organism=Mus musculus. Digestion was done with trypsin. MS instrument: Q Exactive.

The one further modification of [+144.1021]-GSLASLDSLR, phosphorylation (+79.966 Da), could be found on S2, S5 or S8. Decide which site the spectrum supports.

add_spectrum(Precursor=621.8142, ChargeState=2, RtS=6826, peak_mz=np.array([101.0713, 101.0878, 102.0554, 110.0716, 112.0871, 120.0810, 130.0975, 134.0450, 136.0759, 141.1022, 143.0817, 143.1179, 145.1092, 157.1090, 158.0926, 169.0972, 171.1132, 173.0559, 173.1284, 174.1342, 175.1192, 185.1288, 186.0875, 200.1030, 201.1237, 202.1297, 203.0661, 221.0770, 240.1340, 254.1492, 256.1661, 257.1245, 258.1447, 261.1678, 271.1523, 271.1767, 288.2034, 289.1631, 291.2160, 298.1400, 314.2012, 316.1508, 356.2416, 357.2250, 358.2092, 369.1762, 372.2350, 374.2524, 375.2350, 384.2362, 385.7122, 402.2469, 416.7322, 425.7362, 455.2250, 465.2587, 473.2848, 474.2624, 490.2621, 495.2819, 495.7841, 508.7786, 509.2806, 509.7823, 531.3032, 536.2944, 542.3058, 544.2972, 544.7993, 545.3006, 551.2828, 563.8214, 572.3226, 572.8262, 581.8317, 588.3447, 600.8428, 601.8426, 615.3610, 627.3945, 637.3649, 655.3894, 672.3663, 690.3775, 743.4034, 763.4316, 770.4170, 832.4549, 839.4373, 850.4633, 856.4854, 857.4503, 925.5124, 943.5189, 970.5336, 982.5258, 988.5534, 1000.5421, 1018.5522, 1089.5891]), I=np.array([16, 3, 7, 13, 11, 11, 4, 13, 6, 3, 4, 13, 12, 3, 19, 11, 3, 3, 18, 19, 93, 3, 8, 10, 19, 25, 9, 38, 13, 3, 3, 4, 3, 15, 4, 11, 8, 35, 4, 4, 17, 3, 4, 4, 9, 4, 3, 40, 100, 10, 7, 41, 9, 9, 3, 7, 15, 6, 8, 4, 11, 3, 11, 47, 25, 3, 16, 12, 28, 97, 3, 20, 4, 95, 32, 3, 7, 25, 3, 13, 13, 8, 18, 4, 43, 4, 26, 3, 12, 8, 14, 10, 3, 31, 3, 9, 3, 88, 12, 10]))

The fragment evidence, b2+ at 289.1631, b3+ at 402.2469 and b4+ at 473.2848, agrees with S5 but not with S2. ion(s): y3+ at 375.2350 and y4+ at 490.2621 | fits: S5 | does not fit: S8. The location is S5: [+144.1021]-GSLAS[+79.9663]LDSLR.

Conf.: confident, 99%
Labelled peaks: 175.12 = y1+ +R, 288.20 = y2+ +L, 375.24 = y3+ +S, 490.26 = y4+ +D, 202.13 = b1+ +[+144.1021]-G, 289.16 = b2+ +S, 402.25 = b3+ +L, 473.28 = b4+ +A, 157.11 = y1-H2O+, 158.09 = y1-NH3+, 271.18 = y2-NH3+, 357.23 = y3-H2O+, 358.21 = y3-NH3+, 672.37 = y6-H3PO4+, 743.40 = y7-H3PO4+, 856.49 = y8-H3PO4+, 943.52 = y9-H3PO4+, 271.15 = b2-H2O+, 384.24 = b3-H2O+, 542.31 = b5-H3PO4+, 655.39 = b6-H3PO4+, 770.42 = b7-H3PO4+, 857.45 = b8-H3PO4+, 970.53 = b9-H3PO4+, 174.13 = a1+, 261.17 = a2+, 374.25 = a3+, 572.83 = prec-H3PO4++, 173.13 = internal-SL-CO, 185.13 = internal-LA, 201.12 = internal-SL, 203.07 = internal-DS, 298.14 = internal-LDS-H2O, 316.15 = internal-LDS, 112.09 = immonium R-NH3, 145.11 = intact tag